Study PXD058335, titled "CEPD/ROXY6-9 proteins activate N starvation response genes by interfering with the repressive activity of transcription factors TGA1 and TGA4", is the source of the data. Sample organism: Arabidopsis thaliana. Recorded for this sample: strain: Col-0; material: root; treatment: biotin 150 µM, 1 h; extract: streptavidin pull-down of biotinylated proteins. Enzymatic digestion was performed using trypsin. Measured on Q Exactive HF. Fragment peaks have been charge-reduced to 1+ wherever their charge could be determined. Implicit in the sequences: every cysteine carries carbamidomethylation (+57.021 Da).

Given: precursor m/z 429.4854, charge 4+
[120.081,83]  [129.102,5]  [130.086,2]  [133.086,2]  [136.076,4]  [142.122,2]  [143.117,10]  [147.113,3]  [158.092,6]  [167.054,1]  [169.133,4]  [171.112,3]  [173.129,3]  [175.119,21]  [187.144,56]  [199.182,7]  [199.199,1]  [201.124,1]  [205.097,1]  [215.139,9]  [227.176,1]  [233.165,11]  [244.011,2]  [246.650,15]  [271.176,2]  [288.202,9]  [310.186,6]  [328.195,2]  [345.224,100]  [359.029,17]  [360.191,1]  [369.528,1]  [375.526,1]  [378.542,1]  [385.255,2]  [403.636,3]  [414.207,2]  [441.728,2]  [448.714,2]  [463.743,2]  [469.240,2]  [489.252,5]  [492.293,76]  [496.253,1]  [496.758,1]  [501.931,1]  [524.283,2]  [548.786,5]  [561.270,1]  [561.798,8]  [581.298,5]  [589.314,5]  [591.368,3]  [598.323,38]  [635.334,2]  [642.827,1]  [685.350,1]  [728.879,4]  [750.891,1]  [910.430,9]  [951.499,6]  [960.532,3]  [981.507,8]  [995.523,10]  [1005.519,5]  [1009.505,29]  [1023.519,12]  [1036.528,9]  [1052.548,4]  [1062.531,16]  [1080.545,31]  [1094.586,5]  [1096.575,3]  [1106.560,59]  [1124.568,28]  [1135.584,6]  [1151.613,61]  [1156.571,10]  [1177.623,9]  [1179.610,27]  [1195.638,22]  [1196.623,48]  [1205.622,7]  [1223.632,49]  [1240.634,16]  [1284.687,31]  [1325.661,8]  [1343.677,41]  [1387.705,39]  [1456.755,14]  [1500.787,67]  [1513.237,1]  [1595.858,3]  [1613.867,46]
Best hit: TLLFGEKPVTVFGIR, carrying a calcium ion in place of two protons (+37.947 Da) at an undetermined site - 0.90
Precursor neutral mass: 1713.912 Da
Peak identities:
mz,ion
175.119,y1
288.202,y2
345.224,y3
492.293,y4
246.650,y4++
1240.634,y11
1387.705,y12
1500.787,y13
750.891,y13++
1613.867,y14
215.139,b2
1023.519,b9
1124.568,b10
1223.632,b11
158.092,y1-NH3
271.176,y2-NH3
328.195,y3-NH3
685.350,y12-H2O++
1595.858,y14-H2O
1106.560,b10-H2O
1205.622,b11-H2O
187.144,a2
995.523,a9
1096.575,a10
1195.638,a11
143.117,int GI-CO
171.112,int GI
173.129,int VT-CO
199.182,int LL-CO
201.124,int VT
205.097,int FG
227.176,int LL
120.081,F immonium